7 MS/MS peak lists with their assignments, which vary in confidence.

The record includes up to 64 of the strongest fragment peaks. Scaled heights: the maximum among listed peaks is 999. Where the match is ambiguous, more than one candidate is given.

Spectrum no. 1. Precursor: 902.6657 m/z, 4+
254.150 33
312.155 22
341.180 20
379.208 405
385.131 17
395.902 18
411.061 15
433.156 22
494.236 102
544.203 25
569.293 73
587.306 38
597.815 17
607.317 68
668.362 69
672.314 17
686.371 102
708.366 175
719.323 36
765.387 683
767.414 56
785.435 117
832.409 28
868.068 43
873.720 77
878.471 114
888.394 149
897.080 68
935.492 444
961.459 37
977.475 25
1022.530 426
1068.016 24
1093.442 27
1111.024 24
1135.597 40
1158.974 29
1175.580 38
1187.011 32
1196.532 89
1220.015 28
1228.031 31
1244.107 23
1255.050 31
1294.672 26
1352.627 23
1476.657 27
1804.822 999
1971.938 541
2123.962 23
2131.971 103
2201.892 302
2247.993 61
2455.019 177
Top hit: EVTKEVVTSEDGSDC[Carbamidomethyl]PEAMDLGTLSGIGTLDGFR, carrying a sodium ion in place of a proton (+21.982 Da) at an undetermined site
Confidence in the match: 40%
Fragment assignments: 379.208 is y(3), 494.236 is y(4), 607.317 is y(5), 708.366 is y(6), 765.387 is y(7), 878.471 is y(8), 935.492 is y(9), 1022.530 is y(10), 1135.597 is y(11), 1971.938 is y(19), 2131.971 is y(20), 587.306 is b(5), 686.371 is b(6), 785.435 is b(7), 1476.657 is b(14), 2201.892 is b(20), 977.475 is y(19)-H2O++, 312.155 is b(3)-H2O, 569.293 is b(5)-H2O, 668.362 is b(6)-H2O, 672.314 is b(13)-H2O++, 2455.019 is b(23)-H2O, 433.156 is internal TSED

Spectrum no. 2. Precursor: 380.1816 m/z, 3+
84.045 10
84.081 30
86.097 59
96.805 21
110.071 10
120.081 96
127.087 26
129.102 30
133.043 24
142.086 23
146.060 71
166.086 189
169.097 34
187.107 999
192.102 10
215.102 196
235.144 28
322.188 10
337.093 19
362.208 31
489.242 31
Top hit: no peptide assigned

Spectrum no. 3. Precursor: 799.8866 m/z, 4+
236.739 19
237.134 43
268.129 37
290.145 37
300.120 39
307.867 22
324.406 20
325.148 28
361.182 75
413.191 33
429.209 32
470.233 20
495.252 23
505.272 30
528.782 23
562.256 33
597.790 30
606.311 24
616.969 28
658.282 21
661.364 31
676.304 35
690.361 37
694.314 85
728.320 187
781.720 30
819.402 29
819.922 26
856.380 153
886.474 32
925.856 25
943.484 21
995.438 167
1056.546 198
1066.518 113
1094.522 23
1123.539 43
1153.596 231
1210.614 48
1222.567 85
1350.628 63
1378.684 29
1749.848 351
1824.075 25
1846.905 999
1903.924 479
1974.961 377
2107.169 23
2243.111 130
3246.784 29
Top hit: unknown

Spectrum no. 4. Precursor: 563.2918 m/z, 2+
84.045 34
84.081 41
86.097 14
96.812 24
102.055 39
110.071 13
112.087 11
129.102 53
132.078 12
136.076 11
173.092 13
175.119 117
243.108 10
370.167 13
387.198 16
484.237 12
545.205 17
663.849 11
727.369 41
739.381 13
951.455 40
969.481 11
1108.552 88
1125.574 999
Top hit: NQRPSGVPDR
Confidence in the match: 80%
Fragment assignments: 175.119 is y(1), 387.198 is y(3), 727.369 is y(7), 243.108 is b(2), 739.381 is b(7), 951.455 is b(9), 370.167 is y(3)-NH3, 1125.574 is precursor, 84.045 is imm(Q-NH3), 112.087 is imm(R-NH3)

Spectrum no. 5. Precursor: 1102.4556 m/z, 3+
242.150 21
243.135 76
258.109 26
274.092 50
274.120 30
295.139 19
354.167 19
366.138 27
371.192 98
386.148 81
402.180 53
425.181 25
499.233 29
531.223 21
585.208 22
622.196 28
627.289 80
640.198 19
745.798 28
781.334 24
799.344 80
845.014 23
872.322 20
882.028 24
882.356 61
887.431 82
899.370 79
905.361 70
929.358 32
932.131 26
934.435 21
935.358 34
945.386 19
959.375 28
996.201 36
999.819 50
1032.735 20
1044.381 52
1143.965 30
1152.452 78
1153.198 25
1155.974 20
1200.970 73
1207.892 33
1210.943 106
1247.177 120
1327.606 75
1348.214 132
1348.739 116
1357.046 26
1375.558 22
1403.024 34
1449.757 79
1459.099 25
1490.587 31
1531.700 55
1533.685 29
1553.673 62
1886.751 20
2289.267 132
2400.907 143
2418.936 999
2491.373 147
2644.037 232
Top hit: HGTEC[Carbamidomethyl]TLC[Carbamidomethyl]QC[Carbamidomethyl]KN[Deamidated]GHIC[Carbamidomethyl]C[Carbamidomethyl]SVDPQC[Carbamidomethyl]LQEL
Confidence in the match: 90%
Calculated mass: 3304.3498 Da
Error: -1.5 ppm
Protein match: Protein kinase C-binding protein NELL2 (NELL2, Q99435)
Fragment assignments: 887.431 is y(7), 425.181 is b(4), 585.208 is b(5), 799.344 is b(7), 959.375 is b(8), 1375.558 is b(11), 1490.587 is b(12), 745.798 is b(12)++, 899.370 is b(15)++, 1152.452 is b(19)++, 2418.936 is b(20), 2644.037 is b(22), 1459.099 is b(24)++, 243.135 is y(2)-H2O, 371.192 is y(3)-H2O, 781.334 is b(7)-H2O, 2400.907 is b(20)-H2O, 1200.970 is b(20)-H2O++, 242.150 is internal LQ, 258.109 is internal QE, 274.120 is internal LC[Carbamidomethyl], 386.148 is internal PQC[Carbamidomethyl], 402.180 is internal LC[Carbamidomethyl]Q, 499.233 is internal PQC[Carbamidomethyl]L, 531.223 is internal C[Carbamidomethyl]LQE, 627.289 is internal PQC[Carbamidomethyl]LQ

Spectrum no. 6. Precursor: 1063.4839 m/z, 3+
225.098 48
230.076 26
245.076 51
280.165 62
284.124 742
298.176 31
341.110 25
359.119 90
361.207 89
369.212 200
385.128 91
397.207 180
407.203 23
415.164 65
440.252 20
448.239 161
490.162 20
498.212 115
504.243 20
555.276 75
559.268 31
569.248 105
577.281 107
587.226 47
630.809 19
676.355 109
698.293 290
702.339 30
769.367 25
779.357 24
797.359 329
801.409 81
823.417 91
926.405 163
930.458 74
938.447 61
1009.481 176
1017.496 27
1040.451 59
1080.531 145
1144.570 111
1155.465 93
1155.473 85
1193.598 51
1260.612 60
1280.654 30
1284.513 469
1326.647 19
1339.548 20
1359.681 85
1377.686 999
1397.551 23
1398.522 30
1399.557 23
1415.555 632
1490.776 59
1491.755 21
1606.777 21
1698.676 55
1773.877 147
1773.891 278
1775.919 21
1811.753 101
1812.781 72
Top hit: SHC[Carbamidomethyl]IAEVENDEMPADLPSLAADFVESKDV
Confidence in the match: 99%
Calculated mass: 3187.4326 Da
Error: -0.8 ppm
Protein match: Albumin (ALB, P02768)
Specificity: one end was not made by the enzyme
Fragment assignments: 361.207 is y(3), 448.239 is y(4), 577.281 is y(5), 676.355 is y(6), 823.417 is y(7), 938.447 is y(8), 1009.481 is y(9), 1080.531 is y(10), 1193.598 is y(11), 1377.686 is y(13), 1490.776 is y(14), 1773.891 is y(17), 1017.496 is y(19)++, 225.098 is b(2), 385.128 is b(3), 498.212 is b(4), 569.248 is b(5), 698.293 is b(6), 797.359 is b(7), 926.405 is b(8), 1040.451 is b(9), 1155.473 is b(10), 1284.513 is b(11), 1415.555 is b(12), 1698.676 is b(15), 1811.753 is b(16), 559.268 is y(5)-H2O, 1359.681 is y(13)-H2O, 779.357 is b(7)-H2O, 1397.551 is b(12)-H2O, 1398.522 is b(12)-NH3, 769.367 is a(7), 230.076 is internal ND, 245.076 is internal DE, 280.165 is internal LPS-H2O, 284.124 is internal PAD, 298.176 is internal LPS, 341.110 is internal END-H2O, 359.119 is internal END, 369.212 is internal PSLA, 397.207 is internal PADL, 415.164 is internal MPAD, 440.252 is internal PSLAA, 490.162 is internal NDEM, 555.276 is internal PSLAAD

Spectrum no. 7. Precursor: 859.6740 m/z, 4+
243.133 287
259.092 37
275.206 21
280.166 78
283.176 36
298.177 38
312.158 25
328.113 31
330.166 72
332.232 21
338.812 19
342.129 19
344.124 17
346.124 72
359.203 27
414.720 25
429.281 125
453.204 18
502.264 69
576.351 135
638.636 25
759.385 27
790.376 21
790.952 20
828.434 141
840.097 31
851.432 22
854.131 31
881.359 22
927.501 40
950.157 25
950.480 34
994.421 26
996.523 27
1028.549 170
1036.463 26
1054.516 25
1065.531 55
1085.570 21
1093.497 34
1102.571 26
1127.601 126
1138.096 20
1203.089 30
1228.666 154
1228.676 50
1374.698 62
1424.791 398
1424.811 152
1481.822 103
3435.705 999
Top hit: LESEETMVLEAH[Carbamidomethyl]DAQGDVPVTVTVHDFPGKK
Confidence in the match: 30%
Alternative assignments: LESEETMVLEAHD[Carbamidomethyl]AQGDVPVTVTVHDFPGKK (10%); LESEETMVLEAHDAQGD[Carbamidomethyl]VPVTVTVHDFPGKK (10%); LESEETM[Carbamidomethyl]VLEAHDAQGDVPVTVTVHDFPGKK (5%)
These differ only in where the modification sits.
Fragment assignments (first sequence): 275.206 is y(2), 332.232 is y(3), 429.281 is y(4), 576.351 is y(5), 828.434 is y(7), 414.720 is y(7)++, 927.501 is y(8), 1028.549 is y(9), 1127.601 is y(10), 1228.666 is y(11), 1424.791 is y(13), 1102.571 is y(20)++, 1138.096 is y(21)++, 950.157 is y(26)+++, 243.133 is b(2), 330.166 is b(3), 280.166 is y(5)-NH3++, 996.523 is y(19)-H2O++, 312.158 is b(3)-H2O, 259.092 is internal EE, 283.176 is internal PGK, 298.177 is internal PVT, 328.113 is internal ESE-H2O, 346.124 is internal ESE

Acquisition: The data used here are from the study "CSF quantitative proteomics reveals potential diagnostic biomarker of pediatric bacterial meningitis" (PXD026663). The sample comes from Homo sapiens. enzyme=trypsin. Measurements were performed with Q Exactive as the instrument. The peak lists were processed by MaxQuant, which moves fragments of known charge to their 1+ m/z.